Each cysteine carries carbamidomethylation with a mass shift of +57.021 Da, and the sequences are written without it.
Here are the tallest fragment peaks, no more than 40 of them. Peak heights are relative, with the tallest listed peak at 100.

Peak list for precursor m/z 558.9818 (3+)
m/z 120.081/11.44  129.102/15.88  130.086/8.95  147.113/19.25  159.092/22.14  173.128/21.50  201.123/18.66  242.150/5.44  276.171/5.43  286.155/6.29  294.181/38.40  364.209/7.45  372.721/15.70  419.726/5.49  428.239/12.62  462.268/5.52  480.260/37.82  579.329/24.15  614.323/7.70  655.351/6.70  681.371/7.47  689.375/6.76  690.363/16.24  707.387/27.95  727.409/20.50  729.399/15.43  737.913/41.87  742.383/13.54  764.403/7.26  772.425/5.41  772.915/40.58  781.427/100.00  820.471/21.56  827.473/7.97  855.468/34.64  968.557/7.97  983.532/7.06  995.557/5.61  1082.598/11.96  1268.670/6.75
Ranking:
* LSLREQQLQVWFK (almost certain, 99%)
Theoretical neutral mass: 1673.9253 Da; Mass error: -1.0 ppm; Explained intensity: 87%; Bonds covered: 10 of 12
Labelled peaks: 120.08 = Imm-F; 129.10 = y1-18; 130.09 = y1-17; 147.11 = y1; 159.09 = Imm-W; 173.13 = a2; 201.12 = b2; 242.15 = internal-QL; 276.17 = y2-18; 286.16 = internal-VW; 294.18 = y2; 364.21 = b6^2; 419.73 = b7-17^2; 428.24 = b7^2; 480.26 = y3; 579.33 = y4; 681.37 = y10^2; 690.36 = y5-17; 707.39 = y5; 727.41 = b6; 729.40 = y11-17^2; 737.91 = y11^2; 772.43 = y12-18^2; 772.92 = y12-17^2; 781.43 = y12^2; 820.47 = y6; 827.47 = a7; 855.47 = b7; 968.56 = b8

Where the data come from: Sample conditions: run type: standard. Fragmented by HCD. The peptides are synthetic standards.